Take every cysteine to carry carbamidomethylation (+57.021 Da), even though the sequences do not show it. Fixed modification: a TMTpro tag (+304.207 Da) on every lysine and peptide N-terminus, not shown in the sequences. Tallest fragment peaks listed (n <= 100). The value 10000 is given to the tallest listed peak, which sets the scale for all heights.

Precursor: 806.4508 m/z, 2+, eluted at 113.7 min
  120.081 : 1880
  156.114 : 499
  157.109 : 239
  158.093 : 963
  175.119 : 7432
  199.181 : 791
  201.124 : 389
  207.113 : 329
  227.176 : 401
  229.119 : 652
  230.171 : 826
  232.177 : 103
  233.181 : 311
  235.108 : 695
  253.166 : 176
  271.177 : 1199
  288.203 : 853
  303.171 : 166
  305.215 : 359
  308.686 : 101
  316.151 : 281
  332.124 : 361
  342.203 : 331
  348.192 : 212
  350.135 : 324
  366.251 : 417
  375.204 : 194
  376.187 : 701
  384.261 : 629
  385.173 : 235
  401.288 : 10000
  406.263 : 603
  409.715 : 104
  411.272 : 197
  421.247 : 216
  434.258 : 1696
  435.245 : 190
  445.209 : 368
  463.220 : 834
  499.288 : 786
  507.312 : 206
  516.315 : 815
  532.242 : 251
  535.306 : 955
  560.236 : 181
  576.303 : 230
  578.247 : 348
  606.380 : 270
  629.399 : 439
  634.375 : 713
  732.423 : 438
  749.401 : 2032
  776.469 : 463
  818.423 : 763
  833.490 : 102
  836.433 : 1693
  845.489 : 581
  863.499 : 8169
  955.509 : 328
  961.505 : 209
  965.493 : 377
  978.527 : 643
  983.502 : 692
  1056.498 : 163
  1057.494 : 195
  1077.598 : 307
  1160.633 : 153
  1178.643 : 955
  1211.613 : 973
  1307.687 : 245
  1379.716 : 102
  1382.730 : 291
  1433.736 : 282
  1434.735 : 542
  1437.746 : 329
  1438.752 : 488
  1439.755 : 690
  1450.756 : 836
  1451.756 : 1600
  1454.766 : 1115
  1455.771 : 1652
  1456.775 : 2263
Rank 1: ETVDSFLDLLR
How sure: 99%
Modifications: only the fixed ones; Precursor mass error: +1.9 ppm; Matched intensity: 77%; Bonds covered: 10 of 10; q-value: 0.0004; Residues whose order the peaks leave open: none
Ion assignments:
- 175.119: y1
- 288.203: y2
- 401.288: y3
- 516.315: y4
- 629.399: y5
- 776.469: y6
- 863.499: y7
- 978.527: y8
- 1077.598: y9
- 1178.643: y10
- 434.258: b1
- 535.306: b2
- 634.375: b3
- 749.401: b4
- 836.433: b5
- 983.502: b6
- 1211.613: b8
- 157.109: y1-H2O
- 158.093: y1-NH3
- 271.177: y2-NH3
- 384.261: y3-NH3
- 499.288: y4-NH3
- 845.489: y7-H2O
- 961.505: y8-NH3
- 1160.633: y10-H2O
- 818.423: b5-H2O
- 965.493: b6-H2O
- 406.263: a1
- 507.312: a2
- 606.380: a3
- 955.509: a6
- 199.181: LL-CO internal
- 201.124: TV internal
- 207.113: SF-CO internal
- 227.176: LL internal
- 229.119: LD internal
- 235.108: SF internal
- 316.151: TVD internal
- 332.124: DSF-H2O internal
- 342.203: LDL internal
- 348.192: SFL internal
- 350.135: DSF internal
- 376.187: FLD internal
- 463.220: DSFL internal
- 120.081: immonium F
- 305.215: intact tag

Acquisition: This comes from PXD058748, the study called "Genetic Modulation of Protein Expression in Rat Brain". Organism: Rattus norvegicus. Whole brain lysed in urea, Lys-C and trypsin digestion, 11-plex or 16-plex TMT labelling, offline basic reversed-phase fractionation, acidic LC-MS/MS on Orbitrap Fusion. Experimental condition: material: whole brain. Proteins were cut into peptides with trypsin. Instrument: Orbitrap Fusion, HCD.